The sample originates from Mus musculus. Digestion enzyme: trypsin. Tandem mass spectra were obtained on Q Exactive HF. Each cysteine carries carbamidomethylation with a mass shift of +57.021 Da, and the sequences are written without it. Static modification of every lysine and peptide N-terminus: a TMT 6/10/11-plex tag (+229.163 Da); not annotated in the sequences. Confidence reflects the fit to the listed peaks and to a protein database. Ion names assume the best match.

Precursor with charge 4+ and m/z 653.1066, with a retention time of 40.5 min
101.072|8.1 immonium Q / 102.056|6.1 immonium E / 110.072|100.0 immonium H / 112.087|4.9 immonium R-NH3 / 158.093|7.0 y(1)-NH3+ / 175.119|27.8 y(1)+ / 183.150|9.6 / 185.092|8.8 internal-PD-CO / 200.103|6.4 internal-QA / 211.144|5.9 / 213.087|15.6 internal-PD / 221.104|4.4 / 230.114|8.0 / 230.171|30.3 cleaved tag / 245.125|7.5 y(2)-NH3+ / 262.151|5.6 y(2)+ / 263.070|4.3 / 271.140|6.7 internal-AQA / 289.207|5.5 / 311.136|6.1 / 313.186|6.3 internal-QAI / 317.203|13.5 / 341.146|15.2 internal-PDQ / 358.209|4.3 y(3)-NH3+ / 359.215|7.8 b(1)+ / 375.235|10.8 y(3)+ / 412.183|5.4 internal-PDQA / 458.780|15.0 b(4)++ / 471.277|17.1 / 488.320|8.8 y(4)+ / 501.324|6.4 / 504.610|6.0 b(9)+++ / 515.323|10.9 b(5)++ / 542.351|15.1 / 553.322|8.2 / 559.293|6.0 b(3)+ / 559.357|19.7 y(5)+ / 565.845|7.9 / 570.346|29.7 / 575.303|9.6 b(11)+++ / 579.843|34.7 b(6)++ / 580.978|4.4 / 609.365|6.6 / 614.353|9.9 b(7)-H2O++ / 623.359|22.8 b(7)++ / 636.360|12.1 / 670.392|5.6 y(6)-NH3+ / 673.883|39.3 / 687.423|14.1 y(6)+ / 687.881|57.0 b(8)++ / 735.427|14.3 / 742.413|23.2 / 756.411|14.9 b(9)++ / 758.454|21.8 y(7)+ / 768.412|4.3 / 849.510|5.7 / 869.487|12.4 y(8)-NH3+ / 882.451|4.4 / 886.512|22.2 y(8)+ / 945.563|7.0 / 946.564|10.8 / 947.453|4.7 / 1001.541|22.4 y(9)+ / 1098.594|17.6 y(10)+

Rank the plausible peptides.
- EAEKLESEHPDQAQAILSR	confident

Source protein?
Spectrin beta chain, non-erythrocytic 1 (Sptbn1, Q62261), residues 1018 to 1036.